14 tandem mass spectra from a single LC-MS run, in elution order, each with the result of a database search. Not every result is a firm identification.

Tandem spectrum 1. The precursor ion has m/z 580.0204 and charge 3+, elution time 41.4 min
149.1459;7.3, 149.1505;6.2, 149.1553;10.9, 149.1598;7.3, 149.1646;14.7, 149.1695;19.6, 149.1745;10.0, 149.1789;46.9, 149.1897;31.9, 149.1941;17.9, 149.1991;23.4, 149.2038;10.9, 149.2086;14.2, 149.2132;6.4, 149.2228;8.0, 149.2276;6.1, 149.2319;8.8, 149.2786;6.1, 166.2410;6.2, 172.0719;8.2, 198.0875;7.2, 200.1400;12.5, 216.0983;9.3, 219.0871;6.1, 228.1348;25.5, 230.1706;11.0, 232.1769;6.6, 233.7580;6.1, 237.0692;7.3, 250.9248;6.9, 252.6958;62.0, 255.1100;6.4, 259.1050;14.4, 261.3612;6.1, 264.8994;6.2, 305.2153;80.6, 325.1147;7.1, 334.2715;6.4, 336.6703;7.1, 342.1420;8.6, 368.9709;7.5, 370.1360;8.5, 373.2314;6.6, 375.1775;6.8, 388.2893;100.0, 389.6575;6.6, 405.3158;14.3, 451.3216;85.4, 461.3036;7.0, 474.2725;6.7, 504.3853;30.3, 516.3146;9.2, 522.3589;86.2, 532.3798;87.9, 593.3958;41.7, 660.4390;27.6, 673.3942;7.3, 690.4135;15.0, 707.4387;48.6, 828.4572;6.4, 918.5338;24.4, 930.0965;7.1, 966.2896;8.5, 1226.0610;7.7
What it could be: {"K(tmtpro)VQSGNINAAK(tmtpro)": "90%"}
Molecular formula: C63[13C]14H134N18[15N]4O22; Mass error: -0.0 ppm; Bond coverage: 7 of 10; Precursor neutral mass: 1737.039 Da
Assigned peaks: y1 +K(tmtpro) 451.32 | y2 +A 522.36 | y3 +A 593.40 | y4 +N 707.44 | b2 +K(tmtpro)V 532.38 | b3 +Q 660.44 | b6 +SGN 918.53 | b7^2 +I 516.31 | y4-NH3 690.41 | a1 405.32 | a2 504.39 | int. SGN 259.11 | cleaved tag 305.22

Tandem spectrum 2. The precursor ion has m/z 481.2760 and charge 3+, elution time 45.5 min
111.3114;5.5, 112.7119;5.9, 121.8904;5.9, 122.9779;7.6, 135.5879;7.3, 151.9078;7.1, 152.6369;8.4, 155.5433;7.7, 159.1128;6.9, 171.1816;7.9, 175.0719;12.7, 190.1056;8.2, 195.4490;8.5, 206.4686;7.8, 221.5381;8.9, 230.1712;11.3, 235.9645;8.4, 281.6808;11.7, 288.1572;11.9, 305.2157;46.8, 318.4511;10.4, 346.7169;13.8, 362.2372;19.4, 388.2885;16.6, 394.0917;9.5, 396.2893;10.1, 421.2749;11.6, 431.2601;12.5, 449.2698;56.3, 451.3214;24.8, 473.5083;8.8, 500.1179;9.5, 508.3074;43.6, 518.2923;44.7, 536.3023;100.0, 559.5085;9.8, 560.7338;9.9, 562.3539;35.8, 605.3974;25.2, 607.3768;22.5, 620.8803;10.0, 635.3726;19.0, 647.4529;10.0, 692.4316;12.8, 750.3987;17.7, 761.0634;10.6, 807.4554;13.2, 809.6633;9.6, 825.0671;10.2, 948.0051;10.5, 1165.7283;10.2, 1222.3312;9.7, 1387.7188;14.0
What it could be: {"(tmtpro)-GSSVDSAT(-h2o)K(tmtpro)": "80%", "(tmtpro)-GSSVDS(-h2o)ATK(tmtpro)": "10%"}
Precursor neutral mass: 1440.806 Da
Assigned peaks (top candidate): y1 +K(tmtpro) 451.32 | y3 +AT(-h2o) 605.40 | y4 +S 692.43 | y4^2 346.72 | y5 +D 807.46 | b1 +(tmtpro)-G 362.24 | b2 +S 449.27 | b3 +S 536.30 | b4 +V 635.37 | b5 +D 750.40 | b2-H2O 431.26 | b3-H2O 518.29 | a2 421.27 | a3 508.31 | a4 607.38 | int. SS 175.07 | cleaved tag 305.22

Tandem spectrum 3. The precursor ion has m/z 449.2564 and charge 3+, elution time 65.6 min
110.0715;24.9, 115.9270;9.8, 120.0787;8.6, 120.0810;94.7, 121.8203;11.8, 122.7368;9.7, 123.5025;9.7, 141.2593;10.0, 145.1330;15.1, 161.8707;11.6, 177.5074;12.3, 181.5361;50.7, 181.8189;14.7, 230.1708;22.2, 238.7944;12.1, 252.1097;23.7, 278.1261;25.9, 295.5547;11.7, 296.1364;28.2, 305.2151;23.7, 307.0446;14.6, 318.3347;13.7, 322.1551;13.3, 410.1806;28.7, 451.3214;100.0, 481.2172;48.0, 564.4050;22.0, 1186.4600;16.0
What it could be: {"SAHNAPGFLK(tmtpro)": "99%"}
Molecular formula: C55[13C]7H97N15[15N]2O16; Mass error: -0.1 ppm; Bond coverage: 5 of 9; Precursor neutral mass: 1344.747 Da
Assigned peaks: y1 +K(tmtpro) 451.32 | y2 +L 564.41 | b3 +SAH 296.14 | b4 +N 410.18 | b5 +A 481.22 | b3-H2O 278.13 | int. HN 252.11 | Imm-H 110.07 | Imm-F 120.08 | cleaved tag 305.22

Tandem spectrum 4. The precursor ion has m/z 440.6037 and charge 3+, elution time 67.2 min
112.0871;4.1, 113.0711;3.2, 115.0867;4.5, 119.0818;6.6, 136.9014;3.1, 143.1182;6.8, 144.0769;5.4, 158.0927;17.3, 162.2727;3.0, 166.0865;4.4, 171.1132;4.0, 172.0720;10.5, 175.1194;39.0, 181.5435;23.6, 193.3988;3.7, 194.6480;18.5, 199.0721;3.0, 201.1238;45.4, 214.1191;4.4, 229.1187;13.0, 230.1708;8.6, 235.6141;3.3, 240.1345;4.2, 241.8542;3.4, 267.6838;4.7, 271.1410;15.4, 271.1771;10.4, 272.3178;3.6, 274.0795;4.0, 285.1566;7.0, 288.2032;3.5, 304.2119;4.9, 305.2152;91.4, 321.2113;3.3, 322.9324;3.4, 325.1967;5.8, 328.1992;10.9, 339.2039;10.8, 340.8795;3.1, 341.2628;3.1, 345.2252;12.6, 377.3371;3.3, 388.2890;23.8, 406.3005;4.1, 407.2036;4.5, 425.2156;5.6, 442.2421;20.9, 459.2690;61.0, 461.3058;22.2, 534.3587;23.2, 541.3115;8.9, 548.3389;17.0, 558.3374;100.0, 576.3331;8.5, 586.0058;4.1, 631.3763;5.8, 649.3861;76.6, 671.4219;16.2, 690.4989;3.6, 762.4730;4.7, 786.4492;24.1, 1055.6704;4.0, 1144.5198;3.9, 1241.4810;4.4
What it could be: {"TK(tmtpro)DIVNGLR": "99%"}
Molecular formula: C51[13C]7H103N15[15N]2O17; Mass error: -0.1 ppm; Bond coverage: 7 of 8; Precursor neutral mass: 1318.789 Da
Assigned peaks: y1 +R 175.12 | y2 +L 288.20 | y3 +G 345.23 | y4 +N 459.27 | y5 +V 558.34 | y6 +I 671.42 | y7 +D 786.45 | b2 +TK(tmtpro) 534.36 | b2^2 267.68 | b3 +D 649.39 | b3^2 325.20 | b4 +I 762.47 | y1-NH3 158.09 | y2-NH3 271.18 | y3-NH3 328.20 | y4-NH3 442.24 | y5-NH3 541.31 | b3-H2O 631.38 | int. GL-CO 143.12 | int. NG-CO 144.08 | int. GL 171.11 | int. NG 172.07 | int. DI-CO 201.12 | int. VN 214.12 | int. DI 229.12 | int. VNG 271.14 | int. NGL 285.16 | int. K(tmtpro)D 548.34 | Imm-R-NH3 112.09 | cleaved tag 305.22

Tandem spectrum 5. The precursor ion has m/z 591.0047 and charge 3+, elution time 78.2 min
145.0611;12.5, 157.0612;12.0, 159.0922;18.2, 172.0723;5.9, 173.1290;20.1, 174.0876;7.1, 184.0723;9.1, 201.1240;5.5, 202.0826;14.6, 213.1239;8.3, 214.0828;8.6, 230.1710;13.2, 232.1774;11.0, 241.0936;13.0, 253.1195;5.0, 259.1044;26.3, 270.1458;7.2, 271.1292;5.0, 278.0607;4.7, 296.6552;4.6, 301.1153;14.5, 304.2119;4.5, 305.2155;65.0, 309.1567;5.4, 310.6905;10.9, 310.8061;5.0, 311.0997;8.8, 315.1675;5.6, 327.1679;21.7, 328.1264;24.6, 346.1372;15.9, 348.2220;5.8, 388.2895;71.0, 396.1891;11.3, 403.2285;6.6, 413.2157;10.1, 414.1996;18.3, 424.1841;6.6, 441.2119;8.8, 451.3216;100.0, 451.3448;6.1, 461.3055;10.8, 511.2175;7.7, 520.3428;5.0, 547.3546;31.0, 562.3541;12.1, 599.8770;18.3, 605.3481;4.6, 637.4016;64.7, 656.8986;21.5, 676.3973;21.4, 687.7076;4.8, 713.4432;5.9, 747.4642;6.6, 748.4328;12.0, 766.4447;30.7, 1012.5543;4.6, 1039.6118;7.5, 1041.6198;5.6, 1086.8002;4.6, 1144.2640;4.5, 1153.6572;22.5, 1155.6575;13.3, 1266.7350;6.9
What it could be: {"SGNSLNK(tmtpro)EWK(tmtpro)": "99%"}
Molecular formula: C66[13C]14H129N17[15N]4O23; Mass error: +0.1 ppm; Bond coverage: 8 of 9; Precursor neutral mass: 1769.992 Da
Assigned peaks: y1 +K(tmtpro) 451.32 | y2 +W 637.40 | y3 +E 766.44 | y4^2 +K(tmtpro) 599.88 | y5^2 +N 656.90 | y6^2 +L 713.44 | b2 +SG 145.06 | b3 +N 259.10 | b4 +S 346.14 | y2-NH3^2 310.69 | y3-H2O 748.43 | b3-H2O 241.09 | b4-H2O 328.13 | b5-H2O 441.21 | int. NSL 315.17 | int. NK(tmtpro)E 676.40 | Imm-W 159.09 | cleaved tag 305.22

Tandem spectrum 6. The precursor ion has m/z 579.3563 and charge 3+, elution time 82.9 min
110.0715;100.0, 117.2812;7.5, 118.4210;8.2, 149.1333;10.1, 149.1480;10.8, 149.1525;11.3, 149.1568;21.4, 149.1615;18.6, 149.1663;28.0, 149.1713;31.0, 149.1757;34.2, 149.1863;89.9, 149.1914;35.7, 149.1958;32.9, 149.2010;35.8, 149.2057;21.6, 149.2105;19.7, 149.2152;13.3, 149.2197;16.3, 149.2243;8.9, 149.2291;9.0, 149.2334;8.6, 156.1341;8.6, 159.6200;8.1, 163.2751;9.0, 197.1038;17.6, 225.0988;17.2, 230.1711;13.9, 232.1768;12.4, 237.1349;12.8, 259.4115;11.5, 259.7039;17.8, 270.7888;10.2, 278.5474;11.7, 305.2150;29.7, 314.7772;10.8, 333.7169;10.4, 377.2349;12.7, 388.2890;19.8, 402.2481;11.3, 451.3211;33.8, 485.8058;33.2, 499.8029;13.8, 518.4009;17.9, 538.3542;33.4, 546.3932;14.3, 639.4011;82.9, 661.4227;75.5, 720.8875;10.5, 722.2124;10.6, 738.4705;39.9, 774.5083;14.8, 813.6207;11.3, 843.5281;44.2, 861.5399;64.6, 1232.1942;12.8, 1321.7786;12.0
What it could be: {"K(tmtpro)IDLSHVTSK(tmtpro)": "95%"}
Molecular formula: C65[13C]14H136N16[15N]4O22; Mass error: -1.1 ppm; Bond coverage: 8 of 9; Precursor neutral mass: 1735.047 Da
Assigned peaks: y1 +K(tmtpro) 451.32 | y2 +S 538.35 | y3 +T 639.40 | y4 +V 738.47 | b2 +K(tmtpro)I 546.39 | b3 +D 661.42 | b4 +L 774.51 | b5 +S 861.54 | b6^2 +H 499.80 | b5-H2O 843.53 | a2 518.40 | Imm-H 110.07 | cleaved tag 305.22

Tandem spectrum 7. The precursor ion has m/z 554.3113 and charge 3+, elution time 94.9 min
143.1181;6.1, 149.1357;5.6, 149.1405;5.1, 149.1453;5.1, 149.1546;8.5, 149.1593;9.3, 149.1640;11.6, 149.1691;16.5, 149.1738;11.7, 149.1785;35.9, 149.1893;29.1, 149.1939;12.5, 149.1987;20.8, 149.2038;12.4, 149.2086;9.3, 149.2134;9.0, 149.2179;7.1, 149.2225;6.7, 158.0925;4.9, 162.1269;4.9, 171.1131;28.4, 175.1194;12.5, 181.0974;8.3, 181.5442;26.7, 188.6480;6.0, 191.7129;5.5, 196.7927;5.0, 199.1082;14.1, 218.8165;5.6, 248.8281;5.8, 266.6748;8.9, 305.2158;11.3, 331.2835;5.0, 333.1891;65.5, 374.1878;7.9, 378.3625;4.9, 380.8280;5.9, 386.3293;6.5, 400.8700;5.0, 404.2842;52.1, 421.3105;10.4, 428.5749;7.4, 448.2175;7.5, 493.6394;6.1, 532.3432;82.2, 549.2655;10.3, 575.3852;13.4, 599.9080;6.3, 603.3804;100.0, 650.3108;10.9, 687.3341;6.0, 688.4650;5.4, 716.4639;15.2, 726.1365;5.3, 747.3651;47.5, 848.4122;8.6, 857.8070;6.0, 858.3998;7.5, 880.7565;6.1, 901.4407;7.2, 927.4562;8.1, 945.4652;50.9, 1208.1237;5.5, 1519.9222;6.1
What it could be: {"(tmtpro)-VQALPTPTTN(deam)GTR": "99%"}
Molecular formula: C65[13C]7H122N18[15N]2O24; Mass error: +0.3 ppm; Bond coverage: 11 of 12; Precursor neutral mass: 1659.912 Da
Assigned peaks: y1 +R 175.12 | y3 +GT 333.19 | y4 +N(deam) 448.22 | y5 +T 549.27 | y6 +T 650.31 | y7 +P 747.37 | y7^2 374.19 | y8 +T 848.41 | y9 +P 945.47 | b1 +(tmtpro)-V 404.28 | b2 +Q 532.34 | b3 +A 603.38 | b4 +L 716.46 | y1-NH3 158.09 | y9-H2O 927.46 | a3 575.39 | a4 688.47 | int. PT-CO 171.11 | int. PT-H2O 181.10 | int. PT 199.11 | cleaved tag 305.22

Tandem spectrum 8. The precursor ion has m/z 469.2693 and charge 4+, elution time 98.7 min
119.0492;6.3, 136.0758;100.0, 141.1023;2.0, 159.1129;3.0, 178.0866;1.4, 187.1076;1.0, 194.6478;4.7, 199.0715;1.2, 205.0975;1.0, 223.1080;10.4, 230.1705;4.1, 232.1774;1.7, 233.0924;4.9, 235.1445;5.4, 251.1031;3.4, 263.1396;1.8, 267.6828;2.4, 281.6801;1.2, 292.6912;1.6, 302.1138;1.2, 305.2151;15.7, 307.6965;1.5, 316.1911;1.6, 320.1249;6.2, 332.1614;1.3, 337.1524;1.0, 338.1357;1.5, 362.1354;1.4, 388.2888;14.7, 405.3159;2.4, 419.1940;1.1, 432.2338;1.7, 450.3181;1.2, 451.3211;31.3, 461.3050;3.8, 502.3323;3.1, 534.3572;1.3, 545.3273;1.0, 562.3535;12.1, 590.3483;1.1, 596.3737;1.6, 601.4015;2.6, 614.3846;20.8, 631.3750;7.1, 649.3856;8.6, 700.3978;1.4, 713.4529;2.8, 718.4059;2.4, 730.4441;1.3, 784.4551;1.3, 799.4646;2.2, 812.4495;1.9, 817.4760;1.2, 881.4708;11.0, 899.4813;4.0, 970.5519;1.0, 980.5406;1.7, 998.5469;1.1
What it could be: {"K(tmtpro)ESYSVYVYK(tmtpro)": "85%", "(tmtpro)-KESYSVYVYK(tmtpro)": "15%"}
Molecular formula: C76[13C]14H138N14[15N]4O24; Mass error: -0.1 ppm; Bond coverage: 8 of 9; Precursor neutral mass: 1873.048 Da
Assigned peaks (top candidate): y1 +K(tmtpro) 451.32 | y2 +Y 614.38 | y2^2 307.70 | y3 +V 713.45 | b2 +K(tmtpro)E 562.35 | b2^2 281.68 | b3 +S 649.39 | b4 +Y 812.45 | b5 +S 899.48 | b6 +V 998.55 | y2-H2O 596.37 | b2-NH3 545.33 | b3-H2O 631.38 | b3-H2O^2 316.19 | b5-H2O 881.47 | b6-H2O 980.54 | a1 405.32 | a2 534.36 | a4 784.46 | a6 970.55 | int. SV-CO 159.11 | int. SV 187.11 | int. SY-CO 223.11 | int. SY-H2O 233.09 | int. VY-CO 235.14 | int. SY 251.10 | int. VY 263.14 | int. SYS-H2O 320.12 | int. SYS 338.14 | Imm-Y 136.08 | cleaved tag 305.22

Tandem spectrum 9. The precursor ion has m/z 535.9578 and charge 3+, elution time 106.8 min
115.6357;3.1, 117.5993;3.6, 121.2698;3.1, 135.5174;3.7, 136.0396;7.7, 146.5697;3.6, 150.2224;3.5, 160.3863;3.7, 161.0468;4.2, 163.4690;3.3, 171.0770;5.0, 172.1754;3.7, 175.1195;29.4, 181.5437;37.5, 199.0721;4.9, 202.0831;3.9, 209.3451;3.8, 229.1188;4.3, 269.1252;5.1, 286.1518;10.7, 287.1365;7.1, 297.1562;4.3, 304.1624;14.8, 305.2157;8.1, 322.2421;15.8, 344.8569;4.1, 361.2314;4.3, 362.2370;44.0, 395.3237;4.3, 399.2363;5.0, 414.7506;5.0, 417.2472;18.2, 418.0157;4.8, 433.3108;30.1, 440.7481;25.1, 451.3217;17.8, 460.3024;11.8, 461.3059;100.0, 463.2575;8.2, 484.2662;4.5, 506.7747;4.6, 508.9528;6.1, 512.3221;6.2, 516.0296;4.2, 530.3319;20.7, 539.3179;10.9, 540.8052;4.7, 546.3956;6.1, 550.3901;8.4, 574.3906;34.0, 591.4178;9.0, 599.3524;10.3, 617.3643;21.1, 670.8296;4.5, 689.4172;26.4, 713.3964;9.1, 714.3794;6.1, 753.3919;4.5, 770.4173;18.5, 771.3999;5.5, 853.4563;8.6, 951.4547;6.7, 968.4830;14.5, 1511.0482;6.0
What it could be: {"(tmtpro)-GVIDM(ox)GNS(-h2o)LIER": "60%"}
Precursor neutral mass: 1604.852 Da
Assigned peaks: y1 +R 175.12 | y2 +E 304.16 | y3 +I 417.25 | y4 +L 530.33 | y5 +S(-h2o) 599.35 | y6 +N 713.40 | y7 +G 770.42 | b1 +(tmtpro)-G 362.24 | b2 +V 461.31 | b3 +I 574.39 | b4 +D 689.42 | y2-H2O 286.15 | y2-NH3 287.14 | y3-H2O 399.24 | y4-H2O 512.32 | y7-NH3 753.39 | y8-CH4SO 853.46 | y9-CH4SO 968.48 | a2 433.31 | a3 546.40 | int. ID 229.12 | int. NS(-h2o)L 297.16 | cleaved tag 305.22

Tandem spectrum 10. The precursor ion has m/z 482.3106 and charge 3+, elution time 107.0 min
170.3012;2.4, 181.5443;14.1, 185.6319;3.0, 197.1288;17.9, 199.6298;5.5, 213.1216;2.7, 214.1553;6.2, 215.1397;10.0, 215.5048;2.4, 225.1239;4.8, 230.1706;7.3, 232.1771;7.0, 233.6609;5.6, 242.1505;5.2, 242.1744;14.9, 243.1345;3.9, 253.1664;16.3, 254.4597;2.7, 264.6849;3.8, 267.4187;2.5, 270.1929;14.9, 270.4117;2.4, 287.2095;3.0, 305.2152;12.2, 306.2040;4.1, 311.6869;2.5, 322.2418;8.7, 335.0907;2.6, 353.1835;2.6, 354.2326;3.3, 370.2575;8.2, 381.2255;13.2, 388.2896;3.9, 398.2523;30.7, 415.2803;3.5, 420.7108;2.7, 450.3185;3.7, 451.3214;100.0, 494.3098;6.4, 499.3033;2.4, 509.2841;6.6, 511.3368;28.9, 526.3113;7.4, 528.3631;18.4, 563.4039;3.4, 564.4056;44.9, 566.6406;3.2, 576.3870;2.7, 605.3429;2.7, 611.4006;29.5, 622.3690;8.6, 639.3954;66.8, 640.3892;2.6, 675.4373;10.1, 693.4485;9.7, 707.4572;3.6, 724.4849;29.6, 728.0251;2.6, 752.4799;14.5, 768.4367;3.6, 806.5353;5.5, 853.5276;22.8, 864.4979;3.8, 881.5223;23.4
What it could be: {"LRQLQLELK(tmtpro)": "99%"}
Molecular formula: C59[13C]7H118N16[15N]2O17; Mass error: +0.1 ppm; Bond coverage: 7 of 8; Precursor neutral mass: 1443.910 Da
Assigned peaks: y1 +K(tmtpro) 451.32 | y2 +L 564.41 | y3 +E 693.45 | y4 +L 806.54 | b2 +LR 270.19 | b3 +Q 398.25 | b3^2 199.63 | b4 +L 511.34 | b5 +Q 639.40 | b6 +L 752.48 | b7 +E 881.52 | y3-H2O 675.44 | b2-NH3 253.17 | b3-NH3 381.23 | b4-NH3 494.31 | b5-NH3 622.37 | b5-NH3^2 311.69 | b7-NH3 864.50 | a3 370.26 | a5 611.40 | a6 724.48 | a7 853.53 | int. QL-CO 214.16 | int. LE-CO 215.14 | int. LE-H2O 225.12 | int. QL 242.15 | int. LE 243.13 | int. RQLQ 526.31 | cleaved tag 305.22

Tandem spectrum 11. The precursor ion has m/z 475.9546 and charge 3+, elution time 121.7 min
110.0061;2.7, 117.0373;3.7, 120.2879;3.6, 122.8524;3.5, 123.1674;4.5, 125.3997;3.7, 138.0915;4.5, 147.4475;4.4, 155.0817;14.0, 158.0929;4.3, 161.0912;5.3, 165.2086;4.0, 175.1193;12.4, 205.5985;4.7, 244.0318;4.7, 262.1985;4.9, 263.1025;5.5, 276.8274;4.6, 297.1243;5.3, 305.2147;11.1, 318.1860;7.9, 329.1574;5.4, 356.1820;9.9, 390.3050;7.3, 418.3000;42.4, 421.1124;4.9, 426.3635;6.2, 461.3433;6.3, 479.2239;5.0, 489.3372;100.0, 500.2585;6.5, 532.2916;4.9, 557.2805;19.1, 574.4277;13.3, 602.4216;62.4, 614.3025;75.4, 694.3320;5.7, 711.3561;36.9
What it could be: {"(tmtpro)-LAIIPGGGGT(-h2o)QR": "85%"}
Molecular formula: C57[13C]7H109N17[15N]2O17; Mass error: -0.3 ppm; Bond coverage: 8 of 11; Precursor neutral mass: 1424.842 Da
Assigned peaks: y1 +R 175.12 | y5 500.26 | y6 +G 557.28 | y7 +G 614.30 | y8 +P 711.36 | y8^2 356.18 | b1 +(tmtpro)-L 418.30 | b2 +A 489.34 | b3 +I 602.42 | y1-NH3 158.09 | y8-NH3 694.33 | a1 390.31 | a2 461.34 | a3 574.43 | int. PG 155.08 | cleaved tag 305.21

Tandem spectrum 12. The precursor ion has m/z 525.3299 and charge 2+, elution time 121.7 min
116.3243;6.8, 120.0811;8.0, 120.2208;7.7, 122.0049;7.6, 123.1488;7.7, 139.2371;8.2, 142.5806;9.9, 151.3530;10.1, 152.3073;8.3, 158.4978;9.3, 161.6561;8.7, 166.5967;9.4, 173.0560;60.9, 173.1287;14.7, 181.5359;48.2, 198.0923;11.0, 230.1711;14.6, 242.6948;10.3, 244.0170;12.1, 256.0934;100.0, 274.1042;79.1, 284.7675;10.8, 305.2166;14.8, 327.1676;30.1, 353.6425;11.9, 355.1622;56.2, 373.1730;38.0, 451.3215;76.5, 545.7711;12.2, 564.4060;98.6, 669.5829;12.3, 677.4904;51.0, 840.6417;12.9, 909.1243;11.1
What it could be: {"GDTVLLK(tmtpro)": "98%"}
Molecular formula: C41[13C]7H85N9[15N]2O14; Mass error: -0.1 ppm; Bond coverage: 5 of 6; Precursor neutral mass: 1048.645 Da
Assigned peaks: y1 +K(tmtpro) 451.32 | y2 +L 564.41 | y3 +L 677.49 | b2 +GD 173.06 | b3 +T 274.10 | b4 +V 373.17 | b3-H2O 256.09 | b4-H2O 355.16 | cleaved tag 305.22

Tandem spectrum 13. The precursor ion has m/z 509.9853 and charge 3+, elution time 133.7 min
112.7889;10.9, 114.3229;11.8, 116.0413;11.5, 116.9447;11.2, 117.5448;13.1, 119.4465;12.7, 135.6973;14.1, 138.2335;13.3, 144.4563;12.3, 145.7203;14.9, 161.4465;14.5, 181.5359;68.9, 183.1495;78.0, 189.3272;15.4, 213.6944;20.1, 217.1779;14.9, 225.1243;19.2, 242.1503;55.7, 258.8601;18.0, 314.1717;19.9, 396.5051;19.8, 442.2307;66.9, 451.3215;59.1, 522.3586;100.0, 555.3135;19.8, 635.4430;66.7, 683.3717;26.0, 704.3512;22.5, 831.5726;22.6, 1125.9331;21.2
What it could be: {"LQEALQPILAK(tmtpro)": "99%"}
Molecular formula: C64[13C]7H123N15[15N]2O19; Mass error: -1.0 ppm; Bond coverage: 7 of 10; Precursor neutral mass: 1526.934 Da
Assigned peaks: y1 +K(tmtpro) 451.32 | y2 +A 522.36 | y3 +L 635.44 | b2 +LQ 242.15 | b4 +EA 442.23 | b5 +L 555.31 | b6 +Q 683.37 | b2-NH3 225.12 | int. EAL 314.17

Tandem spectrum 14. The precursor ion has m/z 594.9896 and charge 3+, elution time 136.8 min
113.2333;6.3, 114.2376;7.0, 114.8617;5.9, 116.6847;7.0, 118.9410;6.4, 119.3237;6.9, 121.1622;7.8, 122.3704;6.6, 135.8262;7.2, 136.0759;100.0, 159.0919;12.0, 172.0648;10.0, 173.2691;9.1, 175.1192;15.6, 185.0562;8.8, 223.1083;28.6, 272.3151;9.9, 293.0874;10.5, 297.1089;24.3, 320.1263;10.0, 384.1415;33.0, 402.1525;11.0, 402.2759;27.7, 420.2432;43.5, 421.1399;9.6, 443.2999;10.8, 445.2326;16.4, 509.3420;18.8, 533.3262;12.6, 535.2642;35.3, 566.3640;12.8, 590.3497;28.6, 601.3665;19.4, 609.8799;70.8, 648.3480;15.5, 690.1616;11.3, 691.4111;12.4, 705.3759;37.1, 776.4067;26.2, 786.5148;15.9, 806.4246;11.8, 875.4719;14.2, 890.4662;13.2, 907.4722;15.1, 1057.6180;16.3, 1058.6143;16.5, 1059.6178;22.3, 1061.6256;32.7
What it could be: {"(tmtpro)-DIGDTTVQLSWSR via the M+1 peak": "90%"}
Molecular formula: C71[13C]7H125N19[15N]2O26; Bond coverage: 10 of 12; Precursor neutral mass: 1781.947 Da (M+1 peak)
Assigned peaks: y1 +R 175.12 | y4 +SWS 535.26 | y5 +L 648.35 | y6 +Q 776.41 | y7 +V 875.47 | b1 +(tmtpro)-D 420.24 | b2 +I 533.33 | b3 +G 590.35 | b4 +D 705.38 | b5 +T 806.42 | b6 +T 907.47 | Imm-W 159.09

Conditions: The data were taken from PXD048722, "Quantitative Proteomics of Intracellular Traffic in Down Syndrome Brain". The origin of the sample is Mus musculus. Conditions of this sample: strain: Ts65Dn x B6C3F1 offspring; material: cerebral cortex synaptic fraction; extract: Triton-insoluble synaptic fraction. The digesting enzyme was trypsin. The instrument used was Orbitrap Fusion.